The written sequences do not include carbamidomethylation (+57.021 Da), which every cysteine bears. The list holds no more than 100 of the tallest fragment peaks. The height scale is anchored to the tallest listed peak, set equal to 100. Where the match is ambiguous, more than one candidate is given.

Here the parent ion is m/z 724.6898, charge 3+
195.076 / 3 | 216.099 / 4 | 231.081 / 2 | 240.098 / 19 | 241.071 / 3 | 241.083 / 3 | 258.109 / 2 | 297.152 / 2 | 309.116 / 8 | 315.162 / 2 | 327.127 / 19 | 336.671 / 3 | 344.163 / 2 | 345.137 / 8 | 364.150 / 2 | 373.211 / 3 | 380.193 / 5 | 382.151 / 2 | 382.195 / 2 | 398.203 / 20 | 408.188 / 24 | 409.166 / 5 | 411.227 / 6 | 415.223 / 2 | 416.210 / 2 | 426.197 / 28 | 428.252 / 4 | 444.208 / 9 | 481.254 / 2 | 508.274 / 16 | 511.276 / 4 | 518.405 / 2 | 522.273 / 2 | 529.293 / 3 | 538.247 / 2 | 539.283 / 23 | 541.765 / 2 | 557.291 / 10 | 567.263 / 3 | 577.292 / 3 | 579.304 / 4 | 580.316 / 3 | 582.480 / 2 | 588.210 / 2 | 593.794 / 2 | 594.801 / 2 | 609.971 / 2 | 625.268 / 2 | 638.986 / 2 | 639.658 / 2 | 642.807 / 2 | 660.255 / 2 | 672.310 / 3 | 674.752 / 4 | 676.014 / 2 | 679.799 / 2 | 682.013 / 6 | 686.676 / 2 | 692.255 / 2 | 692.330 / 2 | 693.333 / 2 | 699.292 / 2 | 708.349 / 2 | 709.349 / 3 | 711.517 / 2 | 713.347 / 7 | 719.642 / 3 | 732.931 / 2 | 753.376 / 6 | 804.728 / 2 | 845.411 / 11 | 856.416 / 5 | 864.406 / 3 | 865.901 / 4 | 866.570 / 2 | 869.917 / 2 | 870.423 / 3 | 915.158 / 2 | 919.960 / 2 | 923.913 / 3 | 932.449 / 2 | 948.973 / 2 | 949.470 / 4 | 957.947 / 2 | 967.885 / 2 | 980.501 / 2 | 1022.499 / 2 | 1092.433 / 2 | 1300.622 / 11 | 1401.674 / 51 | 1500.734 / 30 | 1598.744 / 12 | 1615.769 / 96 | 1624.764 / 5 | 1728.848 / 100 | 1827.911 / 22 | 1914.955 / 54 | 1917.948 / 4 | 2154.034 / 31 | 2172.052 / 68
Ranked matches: {"EQSVIDVTNNNLHEAPTYK": "firm"}
Modifications: none
Elemental formula: C93H146N26O34
Monoisotopic mass: 2171.0495 Da
Precursor mass error: -0.9 ppm
Matched intensity: 73%
Bond coverage: 13 of 18
Protein: Oxysterol-binding protein homolog 1 (SWH1, P35845)
Organism: Saccharomyces cerevisiae
Residues whose order the peaks leave open: E1-Q2, N10-L12, T17-K19
Marked peaks:
ion	m/z
b2-H2O	240.098
b2-NH3	241.083
b2	258.109
int. QSV-H2O	297.152
int. QSV	315.162
b3-H2O	327.127
b3	345.137
int. LHE	380.193
y3	411.227
a4	416.210
b4-H2O	426.197
b4	444.208
y4	508.274
a5	529.293
b5-H2O	539.283
b5	557.291
y5	579.304
y10^2+	593.794
y17^3+	638.986
b6	672.310
y12-H2O^2+	692.330
y6	708.349
b7-H2O	753.376
y7	845.411
y15-NH3^2+	856.416
y17-H2O^2+	948.973
y17-NH3^2+	949.470
y11	1300.622
y12	1401.674
y13	1500.734
y14-NH3	1598.744
y14	1615.769
y15	1728.848
y16	1827.911
y17	1914.955
parent	2172.052

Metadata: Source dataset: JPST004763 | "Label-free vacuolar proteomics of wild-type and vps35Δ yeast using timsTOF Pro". Sample: Saccharomyces cerevisiae. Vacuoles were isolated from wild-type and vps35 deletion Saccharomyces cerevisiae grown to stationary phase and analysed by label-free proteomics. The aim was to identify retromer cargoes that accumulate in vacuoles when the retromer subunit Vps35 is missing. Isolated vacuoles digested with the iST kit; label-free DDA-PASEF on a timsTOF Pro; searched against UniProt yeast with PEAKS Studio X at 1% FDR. Experimental condition: strain: BY4741; material: isolated vacuoles; genotype: vps35 deletion; time: stationary phase. Protein cleavage by trypsin. Mass spectrometer used: timsTOF Pro.